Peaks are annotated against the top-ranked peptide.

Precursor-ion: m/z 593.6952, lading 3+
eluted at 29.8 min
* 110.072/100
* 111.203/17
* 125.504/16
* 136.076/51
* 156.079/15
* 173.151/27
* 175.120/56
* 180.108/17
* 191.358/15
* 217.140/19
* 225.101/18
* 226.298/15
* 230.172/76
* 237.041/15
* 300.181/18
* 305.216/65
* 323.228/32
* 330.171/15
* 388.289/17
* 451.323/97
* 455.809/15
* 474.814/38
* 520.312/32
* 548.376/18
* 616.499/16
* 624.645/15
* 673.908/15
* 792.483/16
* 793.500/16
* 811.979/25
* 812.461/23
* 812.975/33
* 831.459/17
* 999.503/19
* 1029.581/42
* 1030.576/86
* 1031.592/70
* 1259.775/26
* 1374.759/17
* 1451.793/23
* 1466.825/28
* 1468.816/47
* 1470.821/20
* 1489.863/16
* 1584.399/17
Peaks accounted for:
175.120  y1
474.814  y5^2
1259.775  y8
673.908  y9^2
520.312  b2
831.459  b5
305.216  cleaved tag
ID: (tmtpro)-QSPVDVELK(tmtpro)R
Confidence: 0.90
Chemical formula: C66[13C]14H137N17[15N]4O23 | Error: +5.1 ppm | Precursor neutral mass: 1778.064 Da

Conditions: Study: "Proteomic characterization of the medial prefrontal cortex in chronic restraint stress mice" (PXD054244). Sample from Mus musculus. Experimental condition: material: medial prefrontal cortex. The protease used was trypsin. The measurements were made on Orbitrap Fusion Lumos.